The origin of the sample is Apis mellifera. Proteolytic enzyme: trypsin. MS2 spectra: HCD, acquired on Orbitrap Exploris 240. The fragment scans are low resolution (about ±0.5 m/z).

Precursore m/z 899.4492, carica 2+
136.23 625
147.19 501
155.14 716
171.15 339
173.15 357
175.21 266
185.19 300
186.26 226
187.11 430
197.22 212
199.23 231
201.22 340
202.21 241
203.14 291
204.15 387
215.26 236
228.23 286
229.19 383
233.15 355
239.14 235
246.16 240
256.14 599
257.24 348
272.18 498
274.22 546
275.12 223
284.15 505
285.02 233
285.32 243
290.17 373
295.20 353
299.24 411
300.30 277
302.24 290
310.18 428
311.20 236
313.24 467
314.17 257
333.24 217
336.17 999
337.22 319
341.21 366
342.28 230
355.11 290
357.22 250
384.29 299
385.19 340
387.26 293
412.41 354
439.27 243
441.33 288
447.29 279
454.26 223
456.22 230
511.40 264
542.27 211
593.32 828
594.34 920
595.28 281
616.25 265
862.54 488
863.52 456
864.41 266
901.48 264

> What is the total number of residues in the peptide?
Residues: 17.

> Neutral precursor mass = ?
1796.884 Da, from (m/z − 1.00728) × 2.

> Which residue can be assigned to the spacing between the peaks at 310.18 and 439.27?
Subtraction gives 129.09, which matches the residue mass of glutamate (E) (129.04).

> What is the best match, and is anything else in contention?
DGTISVSYLPTAPGEYK (confidence 99%)

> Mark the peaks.
593.32 -> y5, 155.14 -> b2-H2O, 136.23 -> Imm-Y, 256.14 -> b3-H2O, 274.22 -> b3, 147.19 -> y1, 862.54 -> y8, 310.18 -> y2, 173.15 -> b2, 387.26 -> b4, 439.27 -> y3, 246.16 -> a3, 456.22 -> b5-H2O

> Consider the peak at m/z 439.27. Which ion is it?
The identity of the m/z 439.27 peak is y3: the last 3 residues (EYK), charge 1+.

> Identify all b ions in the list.
b2, b3 and b4.

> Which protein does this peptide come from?
Filamin-like isoform X1 (LOC409697, A0A7M7L0I8), residues 1703 to 1719.

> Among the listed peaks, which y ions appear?
y1, y2, y3, y5 and y8.